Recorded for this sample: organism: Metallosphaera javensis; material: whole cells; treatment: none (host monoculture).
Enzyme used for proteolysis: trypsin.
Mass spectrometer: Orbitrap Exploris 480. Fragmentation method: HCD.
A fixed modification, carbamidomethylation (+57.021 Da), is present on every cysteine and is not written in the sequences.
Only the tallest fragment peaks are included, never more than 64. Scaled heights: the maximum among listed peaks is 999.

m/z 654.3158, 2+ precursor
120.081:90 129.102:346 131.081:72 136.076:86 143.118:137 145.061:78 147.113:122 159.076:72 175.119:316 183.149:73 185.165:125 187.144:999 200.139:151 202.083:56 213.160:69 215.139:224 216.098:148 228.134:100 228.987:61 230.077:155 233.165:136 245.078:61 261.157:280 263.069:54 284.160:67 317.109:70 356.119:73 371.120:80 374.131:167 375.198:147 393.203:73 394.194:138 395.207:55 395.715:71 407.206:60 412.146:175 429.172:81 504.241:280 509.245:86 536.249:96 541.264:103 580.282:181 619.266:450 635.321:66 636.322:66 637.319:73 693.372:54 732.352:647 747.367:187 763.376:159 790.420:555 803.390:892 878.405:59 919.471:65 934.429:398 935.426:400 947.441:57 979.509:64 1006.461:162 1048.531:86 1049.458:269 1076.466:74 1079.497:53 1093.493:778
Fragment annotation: y1 +R 175.119 | y3 +TM 407.206 | y4 +E 536.249 | y5 +V 635.321 | y6 +Q 763.376 | y7 +D 878.405 | y8 +G 935.426 | y9 +A 1006.461 | y10 +S 1093.493 | b2 +TI 215.139 | y10-NH3 1076.466 | b3-H2O 284.160 | a2 187.144 | internal SAG 216.098
Assignment: TISAGDQVETMR
Confidence: very strong, 99%
Mods: none; Molecular formula: C52H90N16O21S; Monoisotopic mass: 1306.6187 Da; Bonds covered: 9 of 11; Neutral mass: 1306.617 Da; Specificity: one end was not made by the enzyme